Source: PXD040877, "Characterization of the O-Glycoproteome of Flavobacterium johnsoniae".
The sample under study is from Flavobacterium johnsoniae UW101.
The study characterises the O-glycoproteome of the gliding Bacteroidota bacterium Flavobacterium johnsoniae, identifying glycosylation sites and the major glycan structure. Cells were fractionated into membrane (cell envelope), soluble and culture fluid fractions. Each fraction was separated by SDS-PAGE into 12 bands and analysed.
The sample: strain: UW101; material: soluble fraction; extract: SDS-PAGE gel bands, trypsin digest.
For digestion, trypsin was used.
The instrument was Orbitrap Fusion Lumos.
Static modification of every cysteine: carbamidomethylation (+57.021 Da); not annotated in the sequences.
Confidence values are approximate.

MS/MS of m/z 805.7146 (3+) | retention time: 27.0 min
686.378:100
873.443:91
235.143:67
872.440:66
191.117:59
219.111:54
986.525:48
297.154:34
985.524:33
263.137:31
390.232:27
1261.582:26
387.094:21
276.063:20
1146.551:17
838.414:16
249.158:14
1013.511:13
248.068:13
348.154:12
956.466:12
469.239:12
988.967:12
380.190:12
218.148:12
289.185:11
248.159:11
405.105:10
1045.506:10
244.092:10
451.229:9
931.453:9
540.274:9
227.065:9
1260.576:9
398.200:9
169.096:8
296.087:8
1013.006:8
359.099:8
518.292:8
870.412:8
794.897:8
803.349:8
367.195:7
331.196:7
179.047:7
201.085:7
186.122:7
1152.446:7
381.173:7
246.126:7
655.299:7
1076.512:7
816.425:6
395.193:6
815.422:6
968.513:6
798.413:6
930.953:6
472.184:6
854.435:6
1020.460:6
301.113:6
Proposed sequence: VYLDNASTTAM[Oxidation]RPEVVQEM[Oxidation]TK 0.90
Mods: oxidation on M11 and oxidation on M19
Formula: C101H167N27O37S2
Error: -9.8 ppm
Explained intensity: 15%
Backbone bonds with an ion: 6 of 20
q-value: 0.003
Organism: Flavobacterium johnsoniae
Residues the ladder does not order: V1-Y2, D4-A6, S7-R12, P13-E18, T20-K21
Ion assignments:
y2	248.159
y3	395.193
y9	1076.512
y15^2	870.412
y18^2	1020.460
b2	263.137
y3-64	331.196
y15-64^2	838.414
a2	235.143
int DNA	301.113